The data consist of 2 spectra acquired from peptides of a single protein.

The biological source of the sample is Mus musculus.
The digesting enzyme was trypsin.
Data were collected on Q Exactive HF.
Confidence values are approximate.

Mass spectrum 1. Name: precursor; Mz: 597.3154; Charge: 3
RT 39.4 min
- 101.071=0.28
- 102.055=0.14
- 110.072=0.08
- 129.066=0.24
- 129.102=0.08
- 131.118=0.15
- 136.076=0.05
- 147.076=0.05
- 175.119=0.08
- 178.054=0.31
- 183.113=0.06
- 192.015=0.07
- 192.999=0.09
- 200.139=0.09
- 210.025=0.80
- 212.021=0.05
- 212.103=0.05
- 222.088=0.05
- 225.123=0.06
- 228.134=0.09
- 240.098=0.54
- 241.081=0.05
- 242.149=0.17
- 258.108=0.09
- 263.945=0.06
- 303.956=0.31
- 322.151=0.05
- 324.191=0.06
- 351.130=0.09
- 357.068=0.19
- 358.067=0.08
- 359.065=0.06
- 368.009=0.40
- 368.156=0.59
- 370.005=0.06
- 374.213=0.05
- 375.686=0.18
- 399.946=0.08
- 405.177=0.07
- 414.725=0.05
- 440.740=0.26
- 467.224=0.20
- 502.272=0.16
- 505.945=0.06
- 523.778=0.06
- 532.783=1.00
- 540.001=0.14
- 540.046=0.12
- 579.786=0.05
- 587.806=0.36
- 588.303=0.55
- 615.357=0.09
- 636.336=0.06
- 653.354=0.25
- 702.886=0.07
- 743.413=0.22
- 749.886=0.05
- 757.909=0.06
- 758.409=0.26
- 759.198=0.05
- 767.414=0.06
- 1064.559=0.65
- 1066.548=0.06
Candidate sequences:
1. EQQVLQPSHQIQAQR | high
Explained peaks:
- 101.071=0.28 <immonium Q>
- 102.055=0.14 <a1>
- 110.072=0.08 <immonium H>
- 129.066=0.24 <unknown>
- 129.102=0.08 <unknown>
- 131.118=0.15 <unknown>
- 136.076=0.05 <unknown>
- 147.076=0.05 <unknown>
- 175.119=0.08 <y1>
- 178.054=0.31 <unknown>
- 183.113=0.06 <unknown>
- 192.015=0.07 <unknown>
- 192.999=0.09 <unknown>
- 200.139=0.09 <int QV-CO>
- 210.025=0.80 <unknown>
- 212.021=0.05 <unknown>
- 212.103=0.05 <unknown>
- 222.088=0.05 <unknown>
- 225.123=0.06 <unknown>
- 228.134=0.09 <int QV>
- 240.098=0.54 <b2-H2O>
- 241.081=0.05 <b2-NH3>
- 242.149=0.17 <int LQ>
- 258.108=0.09 <b2>
- 263.945=0.06 <unknown>
- 303.956=0.31 <unknown>
- 322.151=0.05 <int PSH>
- 324.191=0.06 <unknown>
- 351.130=0.09 <unknown>
- 357.068=0.19 <unknown>
- 358.067=0.08 <unknown>
- 359.065=0.06 <unknown>
- 368.009=0.40 <unknown>
- 368.156=0.59 <b3-H2O>
- 370.005=0.06 <unknown>
- 374.213=0.05 <y3>
- 375.686=0.18 <unknown>
- 399.946=0.08 <unknown>
- 405.177=0.07 <unknown>
- 414.725=0.05 <unknown>
- 440.740=0.26 <y7++>
- 467.224=0.20 <b4-H2O>
- 502.272=0.16 <y4>
- 505.945=0.06 <unknown>
- 523.778=0.06 <y9-H2O++>
- 532.783=1.00 <y9++>
- 540.001=0.14 <unknown>
- 540.046=0.12 <unknown>
- 579.786=0.05 <b10-NH3++>
- 587.806=0.36 <y10-H2O++>
- 588.303=0.55 <unknown>
- 615.357=0.09 <y5>
- 636.336=0.06 <unknown>
- 653.354=0.25 <y11++>
- 702.886=0.07 <y12++>
- 743.413=0.22 <y6>
- 749.886=0.05 <unknown>
- 757.909=0.06 <y13-H2O++>
- 758.409=0.26 <y13-NH3++>
- 759.198=0.05 <unknown>
- 767.414=0.06 <unknown>
- 1064.559=0.65 <y9>
- 1066.548=0.06 <unknown>

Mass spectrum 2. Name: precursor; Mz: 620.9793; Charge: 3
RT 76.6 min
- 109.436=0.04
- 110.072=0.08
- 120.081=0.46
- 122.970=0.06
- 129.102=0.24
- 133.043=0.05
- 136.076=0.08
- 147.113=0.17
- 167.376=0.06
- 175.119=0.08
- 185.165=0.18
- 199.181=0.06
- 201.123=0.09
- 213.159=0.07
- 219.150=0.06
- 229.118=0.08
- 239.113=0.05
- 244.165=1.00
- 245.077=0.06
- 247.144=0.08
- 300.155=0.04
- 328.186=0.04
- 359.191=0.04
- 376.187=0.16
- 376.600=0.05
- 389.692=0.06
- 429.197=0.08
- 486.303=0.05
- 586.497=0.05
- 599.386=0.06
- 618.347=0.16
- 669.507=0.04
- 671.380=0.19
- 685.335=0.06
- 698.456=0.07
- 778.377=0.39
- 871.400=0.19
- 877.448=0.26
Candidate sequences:
1. VLDELDADIVC(cam)LQETK | high
Explained peaks:
- 109.436=0.04 <unknown>
- 110.072=0.08 <unknown>
- 120.081=0.46 <unknown>
- 122.970=0.06 <unknown>
- 129.102=0.24 <y1-H2O>
- 133.043=0.05 <immonium C(cam)>
- 136.076=0.08 <unknown>
- 147.113=0.17 <y1>
- 167.376=0.06 <unknown>
- 175.119=0.08 <unknown>
- 185.165=0.18 <a2>
- 199.181=0.06 <unknown>
- 201.123=0.09 <unknown>
- 213.159=0.07 <b2>
- 219.150=0.06 <unknown>
- 229.118=0.08 <unknown>
- 239.113=0.05 <unknown>
- 244.165=1.00 <unknown>
- 245.077=0.06 <unknown>
- 247.144=0.08 <unknown>
- 300.155=0.04 <int LDA>
- 328.186=0.04 <b3>
- 359.191=0.04 <y3-H2O>
- 376.187=0.16 <unknown>
- 376.600=0.05 <unknown>
- 389.692=0.06 <y6++>
- 429.197=0.08 <int ELDA>
- 486.303=0.05 <unknown>
- 586.497=0.05 <unknown>
- 599.386=0.06 <unknown>
- 618.347=0.16 <y5>
- 669.507=0.04 <unknown>
- 671.380=0.19 <unknown>
- 685.335=0.06 <b6>
- 698.456=0.07 <unknown>
- 778.377=0.39 <y6>
- 871.400=0.19 <b8>
- 877.448=0.26 <y7>

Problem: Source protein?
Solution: DNA-(apurinic or apyrimidinic site) endonuclease 2 (Apex2, Q68G58).

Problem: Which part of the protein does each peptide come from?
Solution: VLDELDADIVCLQETK (34-49), EQQVLQPSHQIQAQR (352-366).

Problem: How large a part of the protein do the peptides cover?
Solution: 6% of the protein: 31 of 516 residues.